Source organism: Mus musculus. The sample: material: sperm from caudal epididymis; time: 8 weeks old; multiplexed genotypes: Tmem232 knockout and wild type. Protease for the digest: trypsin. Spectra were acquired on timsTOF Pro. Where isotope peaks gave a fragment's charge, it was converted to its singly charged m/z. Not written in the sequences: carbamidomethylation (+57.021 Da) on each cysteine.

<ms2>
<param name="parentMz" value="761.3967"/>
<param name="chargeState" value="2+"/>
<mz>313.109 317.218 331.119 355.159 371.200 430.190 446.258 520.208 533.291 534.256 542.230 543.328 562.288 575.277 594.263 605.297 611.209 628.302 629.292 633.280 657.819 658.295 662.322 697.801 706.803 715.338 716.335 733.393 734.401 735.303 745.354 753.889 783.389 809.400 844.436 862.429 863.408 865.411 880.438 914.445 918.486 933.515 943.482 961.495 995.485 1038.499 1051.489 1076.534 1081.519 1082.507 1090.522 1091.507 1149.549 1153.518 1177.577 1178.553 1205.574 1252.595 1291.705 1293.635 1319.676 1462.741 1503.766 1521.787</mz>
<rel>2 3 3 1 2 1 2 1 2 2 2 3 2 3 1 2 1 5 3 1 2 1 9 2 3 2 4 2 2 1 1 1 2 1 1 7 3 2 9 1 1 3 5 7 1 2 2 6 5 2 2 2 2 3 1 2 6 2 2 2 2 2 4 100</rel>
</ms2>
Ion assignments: y3 317.218; y4 446.258; b3 371.200; b4 534.256; b5 605.297; b6 662.322; b8 862.429; b9 961.495; b10 1076.534; b11 1205.574; b8-H2O 844.436; b9-H2O 943.482; a9 933.515; a11 1177.577; precursor 1521.787
Interpretation: RVDYAGVTVDELGK
Certainty: 99%
Bond coverage: 8 of 13 | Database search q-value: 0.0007 | From protein: Phosphatidylethanolamine-binding protein 1 (Pebp1, P70296) | Organism: Mus musculus | Precursor neutral mass: 1520.779 Da | Cleavage: one end was not made by the enzyme | Order taken from the database: R1-D3, V7-T8, L12-K14